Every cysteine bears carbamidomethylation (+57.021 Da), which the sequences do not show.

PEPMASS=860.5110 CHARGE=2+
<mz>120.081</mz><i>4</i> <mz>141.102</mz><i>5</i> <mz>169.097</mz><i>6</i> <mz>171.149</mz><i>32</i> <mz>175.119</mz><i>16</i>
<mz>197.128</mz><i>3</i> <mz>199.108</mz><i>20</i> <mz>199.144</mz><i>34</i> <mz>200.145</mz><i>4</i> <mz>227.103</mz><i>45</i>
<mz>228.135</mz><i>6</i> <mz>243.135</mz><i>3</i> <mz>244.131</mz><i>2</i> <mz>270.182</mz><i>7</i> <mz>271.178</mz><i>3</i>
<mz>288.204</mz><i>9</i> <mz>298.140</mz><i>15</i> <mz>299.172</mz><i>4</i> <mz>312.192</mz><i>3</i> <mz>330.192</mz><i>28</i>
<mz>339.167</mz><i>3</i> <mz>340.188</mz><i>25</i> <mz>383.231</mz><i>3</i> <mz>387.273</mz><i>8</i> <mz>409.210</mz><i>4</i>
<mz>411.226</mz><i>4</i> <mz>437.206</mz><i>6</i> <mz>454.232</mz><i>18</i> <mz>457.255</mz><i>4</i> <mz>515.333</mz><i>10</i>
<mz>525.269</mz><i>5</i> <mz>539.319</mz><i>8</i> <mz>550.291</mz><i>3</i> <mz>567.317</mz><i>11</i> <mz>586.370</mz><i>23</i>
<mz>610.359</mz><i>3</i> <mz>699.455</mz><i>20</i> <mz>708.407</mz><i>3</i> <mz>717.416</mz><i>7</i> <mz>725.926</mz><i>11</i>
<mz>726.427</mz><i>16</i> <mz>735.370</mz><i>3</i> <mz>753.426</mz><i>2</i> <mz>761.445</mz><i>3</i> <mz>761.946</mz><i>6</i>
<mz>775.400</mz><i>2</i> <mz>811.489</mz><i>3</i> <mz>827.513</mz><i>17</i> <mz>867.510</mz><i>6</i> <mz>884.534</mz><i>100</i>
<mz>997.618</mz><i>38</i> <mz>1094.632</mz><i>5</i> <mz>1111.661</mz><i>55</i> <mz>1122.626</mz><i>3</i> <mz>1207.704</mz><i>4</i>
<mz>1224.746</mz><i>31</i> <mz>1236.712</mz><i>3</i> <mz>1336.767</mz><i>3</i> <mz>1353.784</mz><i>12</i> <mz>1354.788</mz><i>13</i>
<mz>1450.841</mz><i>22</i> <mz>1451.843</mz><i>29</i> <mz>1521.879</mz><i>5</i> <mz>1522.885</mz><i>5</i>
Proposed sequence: VVAPELNLGQLAQVLR
Assignment confidence: very high
Chemical formula: C77H134N22O22
Precursor error: +1.8 ppm
Intensity explained: 87%
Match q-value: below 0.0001
Protein: 2-oxoglutarate oxidoreductase subunit KorA (korA, O53182)
Protein's organism: Mycobacterium tuberculosis
Order not fixed by the main ion series: none
Labelled peaks:
int. AP-CO: 141.10
int. AP: 169.10
a2: 171.15
y1: 175.12
int. PE-CO: 199.11
b2: 199.14
b2 iso1: 200.15
int. PE: 227.10
int. LN: 228.14
int. EL: 243.14
b3: 270.18
y2-NH3: 271.18
y2: 288.20
int. APE: 298.14
int. LGQ: 299.17
int. PEL: 340.19
y3: 387.27
int. APEL: 411.23
int. PELN: 454.23
y4: 515.33
int. PELNL: 567.32
y5: 586.37
y6: 699.46
y13-NH3(2+): 717.42
y13(2+): 725.93
y13(2+) iso1: 726.43
y14(2+): 761.45
y14(2+) iso1: 761.95
y7: 827.51
y8-NH3: 867.51
y8: 884.53
y9: 997.62
y10-NH3: 1094.63
y10: 1111.66
y11: 1224.75
y12-NH3: 1336.77
y12: 1353.78
y12 iso1: 1354.79
y13: 1450.84
y13 iso1: 1451.84
y14: 1521.88
y14 iso1: 1522.89

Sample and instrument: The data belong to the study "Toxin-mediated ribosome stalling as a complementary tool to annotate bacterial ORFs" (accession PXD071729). Sample source (organism): Mycobacterium tuberculosis H37Rv. Proteins were cut into peptides with trypsin. These spectra were measured on Orbitrap Eclipse.